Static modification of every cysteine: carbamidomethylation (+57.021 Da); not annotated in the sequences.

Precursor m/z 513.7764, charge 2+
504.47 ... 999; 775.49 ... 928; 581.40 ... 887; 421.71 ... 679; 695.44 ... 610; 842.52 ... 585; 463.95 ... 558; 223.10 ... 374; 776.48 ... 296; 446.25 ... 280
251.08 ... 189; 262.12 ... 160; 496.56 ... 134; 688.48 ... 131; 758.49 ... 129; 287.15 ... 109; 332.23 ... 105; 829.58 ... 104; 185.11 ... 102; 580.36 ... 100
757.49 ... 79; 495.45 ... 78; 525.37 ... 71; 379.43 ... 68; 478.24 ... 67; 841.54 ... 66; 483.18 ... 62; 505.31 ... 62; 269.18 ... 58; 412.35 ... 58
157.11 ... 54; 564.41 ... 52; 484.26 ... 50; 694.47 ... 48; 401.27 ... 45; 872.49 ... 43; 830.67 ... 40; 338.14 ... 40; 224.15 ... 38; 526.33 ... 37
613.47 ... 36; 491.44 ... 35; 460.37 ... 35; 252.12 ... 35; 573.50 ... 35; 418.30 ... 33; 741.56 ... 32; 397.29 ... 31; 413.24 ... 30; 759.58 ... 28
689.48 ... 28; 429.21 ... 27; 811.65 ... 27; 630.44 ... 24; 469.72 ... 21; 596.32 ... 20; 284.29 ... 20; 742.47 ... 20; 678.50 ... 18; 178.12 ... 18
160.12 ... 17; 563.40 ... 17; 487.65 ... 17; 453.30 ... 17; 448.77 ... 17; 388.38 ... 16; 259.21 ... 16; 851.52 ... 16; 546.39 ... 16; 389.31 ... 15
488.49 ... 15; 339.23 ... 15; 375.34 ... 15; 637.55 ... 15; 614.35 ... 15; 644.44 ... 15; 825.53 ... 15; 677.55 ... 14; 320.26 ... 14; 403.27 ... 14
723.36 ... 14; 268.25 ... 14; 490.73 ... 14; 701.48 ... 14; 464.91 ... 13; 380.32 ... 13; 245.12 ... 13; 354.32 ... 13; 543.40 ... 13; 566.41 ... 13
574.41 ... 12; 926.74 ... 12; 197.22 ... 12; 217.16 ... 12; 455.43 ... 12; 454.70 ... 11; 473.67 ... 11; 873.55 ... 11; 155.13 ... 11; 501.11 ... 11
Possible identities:
* ALFNPSQNK(+8) (confidence 0.99)
Molecular formula: C39[13C]6H71N11[15N]2O14
Error: -0.3 ppm
Matched intensity: 50%
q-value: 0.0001
Taxon: Staphylococcus aureus
Labelled peaks: precursor-H2O++ = 504.47 | y5+ = 581.40 | y7++ = 421.71 | y6+ = 695.44 | y7+ = 842.52 | b4+ = 446.25 | b7+ = 758.49 | b3+ = 332.23 | b2+ = 185.11 | b5-H2O+ = 525.37 | y2+ = 269.18 | a2+ = 157.11 | y5-NH3+ = 564.41 | b8+ = 872.49 | a4+ = 418.30 | y3+ = 397.29 | b7+ isotope = 759.58 | b4-NH3+ = 429.21 | b6+ = 630.44 | b8+ isotope = 873.55

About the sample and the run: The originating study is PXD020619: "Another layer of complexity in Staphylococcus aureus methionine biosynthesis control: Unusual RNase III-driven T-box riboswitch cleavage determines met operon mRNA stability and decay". Species of origin: Staphylococcus aureus subsp. aureus str. Newman. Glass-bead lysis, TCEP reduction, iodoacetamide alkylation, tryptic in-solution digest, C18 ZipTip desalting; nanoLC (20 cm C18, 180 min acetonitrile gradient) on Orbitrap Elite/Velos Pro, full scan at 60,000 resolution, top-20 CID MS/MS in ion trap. Protease: trypsin. Fragmentation technique: CID. Fragment m/z values are accurate only to about 0.5.